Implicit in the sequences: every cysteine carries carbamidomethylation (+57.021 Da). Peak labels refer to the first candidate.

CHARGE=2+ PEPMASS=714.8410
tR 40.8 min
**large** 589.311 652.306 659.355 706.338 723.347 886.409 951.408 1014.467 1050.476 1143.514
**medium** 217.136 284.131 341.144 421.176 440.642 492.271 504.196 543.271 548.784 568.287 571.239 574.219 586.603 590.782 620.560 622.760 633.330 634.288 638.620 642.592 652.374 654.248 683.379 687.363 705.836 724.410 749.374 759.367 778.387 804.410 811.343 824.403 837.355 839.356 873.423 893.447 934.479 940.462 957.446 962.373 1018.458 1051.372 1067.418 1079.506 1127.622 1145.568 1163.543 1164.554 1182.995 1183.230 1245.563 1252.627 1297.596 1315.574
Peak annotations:
ion	m/z
y5	652.306
y6	723.347
y7	886.409
y8	957.446
y9	1014.467
y10	1143.514
b6	543.271
b7	706.338
y8-CH4SO	893.447
y10-CH4SO	1079.506
b8-H2O	759.367
parent-H2O++	705.836
Putative peptide: IATEGAYAPFNM(+15.99)K (0.99)
PTMs: oxidation on M12 | Molecular formula: C64H97N15O20S | Monoisotopic mass: 1427.6755 Da | Error: -5.6 ppm | Cleavages seen: 6 of 12 | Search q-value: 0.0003 | Order taken from the database: I1-T3, P9-K13

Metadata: The peptides result from digestion with trypsin. The instrument used was timsTOF Pro.